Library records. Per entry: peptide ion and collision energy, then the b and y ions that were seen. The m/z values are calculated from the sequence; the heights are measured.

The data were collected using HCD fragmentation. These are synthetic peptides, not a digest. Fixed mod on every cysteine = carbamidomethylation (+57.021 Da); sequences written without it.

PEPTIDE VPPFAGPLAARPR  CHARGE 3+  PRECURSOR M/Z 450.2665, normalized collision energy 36
175.119 0.08 = y(1)
197.128 0.12 = b(2)
272.172 0.10 = y(2)
390.746 0.10 = y(7)++
419.256 0.26 = y(8)++
428.273 0.01 = y(3)
454.775 0.57 = y(9)++
499.310 0.05 = y(4)
528.309 0.72 = y(10)++
570.347 0.08 = y(5)
576.835 1.00 = y(11)++
625.362 0.04 = y(12)++
683.431 0.03 = y(6)
780.484 0.10 = y(7)
837.505 0.15 = y(8)
908.542 0.18 = y(9)
1055.611 0.05 = y(10)

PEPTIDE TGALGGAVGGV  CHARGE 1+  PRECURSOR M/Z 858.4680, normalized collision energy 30
118.086 0.02 = y(1)
159.076 0.04 = b(2)
175.108 0.04 = y(2)
230.114 0.33 = b(3)
232.129 0.11 = y(3)
331.198 0.19 = y(4)
343.198 0.14 = b(4)
400.219 0.14 = b(5)
402.235 0.07 = y(5)
457.241 0.15 = b(6)
459.256 0.09 = y(6)
516.278 0.18 = y(7)
528.278 1.00 = b(7)
627.346 0.45 = b(8)
629.362 0.12 = y(8)
684.367 0.08 = b(9)
700.399 0.02 = y(9)
741.389 0.06 = b(10)

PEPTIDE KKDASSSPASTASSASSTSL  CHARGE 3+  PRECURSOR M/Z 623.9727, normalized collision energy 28
129.102 0.07 = b(2)++
132.102 0.61 = y(1)
219.134 1.00 = y(2)
320.182 0.08 = y(3)
352.682 0.03 = b(7)++
401.209 0.05 = b(8)++
407.214 0.03 = y(4)
436.727 0.15 = b(9)++
480.243 0.09 = b(10)++
494.246 0.02 = y(5)
530.767 0.09 = b(11)++
565.283 0.02 = y(6)
566.286 0.27 = b(12)++
609.802 0.10 = b(13)++
653.318 0.09 = b(14)++
688.836 0.30 = b(15)++
704.357 0.15 = b(7)
732.352 0.33 = b(16)++
739.347 0.05 = y(8)
775.868 0.19 = b(17)++
810.384 0.03 = y(9)
826.392 0.38 = b(18)++
869.908 0.36 = b(19)++
872.447 0.08 = b(9)
959.479 0.05 = b(10)
1131.564 0.03 = b(12)

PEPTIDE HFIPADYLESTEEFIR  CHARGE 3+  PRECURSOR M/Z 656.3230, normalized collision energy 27
175.119 0.14 = y(1)
248.139 0.01 = b(4)++
285.135 0.09 = b(2)
288.203 0.07 = y(2)
341.171 0.03 = b(6)++
397.706 0.02 = y(6)++
398.219 0.21 = b(3)
422.703 0.12 = b(7)++
435.271 0.13 = y(3)
479.245 0.14 = b(8)++
505.743 0.01 = y(8)++
543.766 0.05 = b(9)++
562.285 0.02 = y(9)++
564.314 0.22 = y(4)
566.309 0.06 = b(5)
587.282 0.01 = b(10)++
681.336 0.61 = b(6)
693.357 0.29 = y(5)
794.404 0.26 = y(6)
844.399 1.00 = b(7)
881.436 0.62 = y(7)
957.483 0.20 = b(8)
1010.479 0.58 = y(8)
1086.526 0.08 = b(9)
1123.563 0.08 = y(9)

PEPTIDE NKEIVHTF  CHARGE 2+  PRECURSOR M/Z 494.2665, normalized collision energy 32
166.086 0.74 = y(1)
243.145 0.36 = b(2)
267.134 1.00 = y(2)
361.203 0.46 = b(6)++
372.188 0.45 = b(3)
404.193 0.99 = y(3)
411.727 0.26 = b(7)++
437.245 0.41 = y(7)++
503.261 0.30 = y(4)
584.340 0.50 = b(5)
616.345 0.40 = y(5)
721.399 0.37 = b(6)
745.388 0.92 = y(6)
873.483 0.07 = y(7)

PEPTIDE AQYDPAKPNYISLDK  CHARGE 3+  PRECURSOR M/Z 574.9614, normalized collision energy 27
147.113 0.03 = y(1)
200.103 0.38 = b(2)
262.140 0.03 = y(2)
363.166 0.02 = b(3)
462.256 0.04 = y(4)
475.253 0.03 = y(8)++
478.193 0.02 = b(4)
539.301 0.04 = y(9)++
574.819 0.02 = y(10)++
623.346 0.77 = y(11)++
680.859 0.22 = y(12)++
762.391 1.00 = y(13)++
949.499 0.21 = y(8)
1077.594 0.02 = y(9)
1245.684 0.02 = y(11)

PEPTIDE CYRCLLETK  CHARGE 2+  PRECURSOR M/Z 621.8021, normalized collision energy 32
147.113 0.37 = y(1)
248.160 0.85 = y(2)
320.620 0.02 = b(4)++
324.101 0.02 = b(2)
377.162 0.09 = b(5)++
377.203 0.10 = y(3)
433.704 0.07 = b(6)++
480.202 0.06 = b(3)
490.287 0.06 = y(4)
498.225 0.07 = b(7)++
548.749 0.03 = b(8)++
640.233 0.08 = b(4)
753.317 0.26 = b(5)
763.402 0.03 = y(6)
866.401 0.44 = b(6)
919.503 0.03 = y(7)
995.444 1.00 = b(7)
1096.491 0.19 = b(8)

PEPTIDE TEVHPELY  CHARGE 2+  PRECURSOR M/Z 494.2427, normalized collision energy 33
182.081 1.00 = y(1)
231.098 0.27 = b(2)
295.165 0.20 = y(2)
347.164 0.15 = b(6)++
467.225 0.57 = b(4)
521.261 0.34 = y(4)
564.278 0.07 = b(5)
658.320 0.04 = y(5)
693.320 0.63 = b(6)
757.388 0.11 = y(6)
806.404 0.29 = b(7)
886.430 0.08 = y(7)

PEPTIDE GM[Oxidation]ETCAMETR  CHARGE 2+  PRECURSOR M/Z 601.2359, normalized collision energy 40
175.119 1.00 = y(1)
205.064 0.61 = b(2)
276.167 0.90 = y(2)
334.107 0.07 = b(3)
405.209 0.35 = y(3)
536.250 0.44 = y(4)
607.287 0.81 = y(5)
767.317 0.96 = y(6)
868.365 0.93 = y(7)
997.408 0.95 = y(8)

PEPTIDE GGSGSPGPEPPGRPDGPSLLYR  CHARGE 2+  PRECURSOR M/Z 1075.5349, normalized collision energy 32
175.119 0.16 = y(1)
712.886 0.76 = y(13)++
726.305 0.08 = b(9)
805.457 1.00 = y(7)
902.971 0.08 = y(17)++
1017.536 0.08 = y(9)
1018.513 0.08 = y(20)++
1133.533 0.04 = b(13)
1345.613 0.60 = b(15)
1424.765 0.04 = y(13)

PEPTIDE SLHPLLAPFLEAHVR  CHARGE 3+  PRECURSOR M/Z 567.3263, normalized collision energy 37
175.119 0.54 = y(1)
201.123 0.48 = b(2)
206.127 0.09 = y(3)++
274.187 0.10 = y(2)
338.182 0.66 = b(3)
366.724 0.08 = b(7)++
411.246 0.24 = y(3)
482.283 0.78 = y(4)
484.769 0.20 = y(8)++
548.319 0.23 = b(5)
611.326 0.96 = y(5)
661.403 0.29 = b(6)
724.410 0.88 = y(6)
732.440 0.83 = b(7)
871.478 0.54 = y(7)
968.531 1.00 = y(8)
976.561 0.09 = b(9)
1039.568 0.20 = y(9)
1152.652 0.23 = y(10)

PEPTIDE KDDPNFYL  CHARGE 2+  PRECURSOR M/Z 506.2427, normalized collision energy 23
132.102 0.27 = y(1)
295.165 0.26 = y(2)
359.156 0.11 = b(3)
440.695 0.04 = b(7)++
570.252 0.19 = b(5)
653.329 0.02 = y(5)
717.320 1.00 = b(6)
880.384 0.48 = b(7)

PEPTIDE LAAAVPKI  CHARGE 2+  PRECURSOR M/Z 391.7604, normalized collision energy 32
132.102 0.02 = y(1)
185.128 0.29 = b(2)
256.166 0.06 = b(3)
260.197 0.14 = y(2)
327.203 0.02 = b(4)
357.250 1.00 = y(3)
456.318 0.08 = y(4)
527.355 0.06 = y(5)
598.392 0.12 = y(6)
669.429 0.10 = y(7)